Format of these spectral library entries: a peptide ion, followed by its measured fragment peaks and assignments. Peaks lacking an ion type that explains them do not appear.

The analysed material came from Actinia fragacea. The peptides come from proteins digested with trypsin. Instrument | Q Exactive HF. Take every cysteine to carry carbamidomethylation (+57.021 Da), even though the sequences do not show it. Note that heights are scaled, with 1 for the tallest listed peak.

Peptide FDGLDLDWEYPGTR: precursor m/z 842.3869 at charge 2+
102.055   0.067 [imm(E)] | 120.080   0.766 [imm(F)] | 136.075   0.088 [imm(Y)] | 173.055   0.073 [int(DG)] | 175.118   0.094 [y1]
229.118   0.104 [int(LD)] | 235.107   0.184 [a2] | 263.101   0.445 [b2] | 286.139   0.222 [int(DGL)] | 320.122   0.808 [b3]
401.165   0.217 [int(DGLD)] | 405.211   0.219 [a4] | 413.212   0.199 [y4-NH3] | 430.239   1.000 [y4] | 433.207   0.057 [b4]
530.222   0.097 [b5-H2O] | 548.230   0.175 [b5] | 593.302   0.689 [y5] | 704.331   0.101 [y6-H2O] | 722.343   0.449 [y6]
908.420   0.826 [y7] | 1023.446   0.763 [y8] | 1136.530   0.531 [y9] | 1251.560   0.716 [y10] | 1421.663   0.138 [y12]
1422.662   0.167 [y12 isotope]
Probability correct: 99%

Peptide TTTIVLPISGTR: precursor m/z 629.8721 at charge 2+
158.092   0.110 [y1-NH3] | 175.118   0.308 [y1] | 185.091   0.271 [b2-H2O] | 203.102   0.130 [b2] | 286.138   0.518 [b3-H2O]
304.149   0.115 [b3] | 314.206   0.143 [int(TIV)] | 399.222   0.241 [b4-H2O] | 533.303   0.181 [y5] | 743.436   0.771 [y7]
842.505   1.000 [y8] | 955.587   0.221 [y9] | 1056.634   0.316 [y10]
Probability correct: 99%

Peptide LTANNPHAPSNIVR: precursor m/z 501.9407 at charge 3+
110.071   0.240 [imm(H)] | 175.118   0.368 [y1] | 187.143   0.427 [a2] | 197.128   0.171 [b2-H2O] | 215.138   0.260 [b2]
447.250   0.260 [y8(2+)] | 495.775   0.528 [y9(2+)] | 645.337   0.327 [y12(2+)] | 685.395   1.000 [y6] | 687.344   0.140 [y13-NH3(2+)]
695.859   0.355 [y13(2+)] | 756.432   0.691 [y7] | 893.490   0.249 [y8] | 990.543   0.431 [y9]
Probability correct: 99%

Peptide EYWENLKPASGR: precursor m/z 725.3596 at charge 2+
136.075   1.000 [imm(Y)] | 159.091   0.231 [imm(W)] | 265.116   0.077 [a2] | 293.112   0.089 [b2] | 486.264   0.074 [y9(2+)]
487.260   0.559 [y5] | 579.303   0.130 [y10(2+)] | 615.352   0.197 [y6] | 716.349   0.097 [prec-H2O(2+)] | 728.437   0.078 [y7]
825.456   0.067 [y8-NH3] | 842.479   0.212 [y8] | 971.521   0.121 [y9] | 1157.606   0.069 [y10]
Probability correct: 99%

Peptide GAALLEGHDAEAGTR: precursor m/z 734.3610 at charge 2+
101.071   0.091 [a2] | 110.071   0.185 [imm(H)] | 129.065   0.174 [b2] | 175.118   0.325 [y1] | 199.179   0.163 [int(LL-CO)]
200.102   0.841 [b3] | 227.175   0.116 [int(LL)] | 230.112   0.522 [int(AGT)] | 243.133   0.124 [int(LE)] | 285.191   0.365 [a4]
313.185   0.480 [b4] | 398.274   0.162 [a5] | 404.223   0.270 [y4] | 426.268   0.089 [b5] | 428.697   0.117 [y8(2+)]
457.207   0.147 [y9(2+)] | 521.728   0.164 [y10(2+)] | 578.267   0.355 [y11(2+)] | 604.299   0.314 [y6] | 634.811   0.219 [y12(2+)]
670.331   0.150 [y13(2+)] | 719.328   0.323 [y7] | 856.386   0.375 [y8] | 913.407   0.943 [y9] | 935.444   0.092 [b10]
1024.438   0.133 [y10-H2O] | 1042.449   1.000 [y10] | 1064.495   0.090 [b11] | 1155.529   0.745 [y11]
Probability correct: 99%

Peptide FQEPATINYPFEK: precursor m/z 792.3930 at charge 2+
101.071   0.164 [imm(Q)] | 102.055   0.129 [imm(E)] | 120.080   1.000 [imm(F)] | 129.102   0.322 [y1-H2O] | 130.086   0.128 [y1-NH3]
136.075   0.272 [imm(Y)] | 147.112   0.250 [y1] | 259.107   0.217 [b2-NH3] | 276.133   0.654 [b2] | 405.175   0.154 [b3]
520.273   0.510 [y4] | 590.300   0.211 [y10(2+)] | 797.376   0.210 [y6] | 1011.508   0.151 [y8] | 1179.601   0.623 [y10]
Probability correct: 99%